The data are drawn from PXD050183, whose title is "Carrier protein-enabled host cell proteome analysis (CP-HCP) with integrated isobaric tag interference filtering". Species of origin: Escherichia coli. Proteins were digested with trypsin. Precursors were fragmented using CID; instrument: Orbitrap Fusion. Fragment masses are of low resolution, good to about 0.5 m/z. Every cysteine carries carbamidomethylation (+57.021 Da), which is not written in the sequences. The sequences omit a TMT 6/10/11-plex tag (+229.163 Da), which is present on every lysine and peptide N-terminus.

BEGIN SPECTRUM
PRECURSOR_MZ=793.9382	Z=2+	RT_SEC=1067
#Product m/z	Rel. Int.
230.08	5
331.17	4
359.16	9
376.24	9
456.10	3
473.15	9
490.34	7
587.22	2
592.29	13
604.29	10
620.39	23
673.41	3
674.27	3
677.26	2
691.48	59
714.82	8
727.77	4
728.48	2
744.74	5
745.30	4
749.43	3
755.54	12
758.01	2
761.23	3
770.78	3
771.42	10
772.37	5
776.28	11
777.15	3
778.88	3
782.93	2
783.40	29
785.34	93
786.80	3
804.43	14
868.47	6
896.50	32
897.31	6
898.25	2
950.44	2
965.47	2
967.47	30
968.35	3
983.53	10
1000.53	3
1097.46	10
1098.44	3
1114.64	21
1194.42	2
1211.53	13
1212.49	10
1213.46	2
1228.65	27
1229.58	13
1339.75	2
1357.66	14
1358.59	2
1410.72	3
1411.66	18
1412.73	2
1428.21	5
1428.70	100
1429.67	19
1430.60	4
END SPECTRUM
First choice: ENFYISNNK
Confidence: secure, 99%
PTMs: only the fixed ones
Formula: C66[13C]8H113N15[15N]2O21
Theoretical neutral mass: 1585.8506 Da
Intensity explained: 64%
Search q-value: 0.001
Protein: Aspartate ammonia-lyase (aspA, Q8XDS0)
Residues: 32-40
Measured neutral mass: 1585.862 Da
Cleavage: one end was not made by the enzyme
What each peak is: {"331.17": "a1", "359.16": "b1", "376.24": "y1", "456.10": "b2-NH3", "473.15": "b2", "490.34": "y2", "587.22": "y3-NH3", "592.29": "a3", "604.29": "y3", "620.39": "b3", "673.41": "y4-H2O", "691.48": "y4", "783.40": "b4", "785.34": "precursor-H2O++", "804.43": "y5", "868.47": "a5", "896.50": "b5", "897.31": "b5 isotope", "950.44": "y6-NH3", "965.47": "b6-H2O", "967.47": "y6", "968.35": "y6 isotope", "983.53": "b6", "1097.46": "b7", "1098.44": "b7 isotope", "1114.64": "y7", "1211.53": "b8", "1212.49": "b8 isotope", "1228.65": "y8", "1229.58": "y8 isotope"}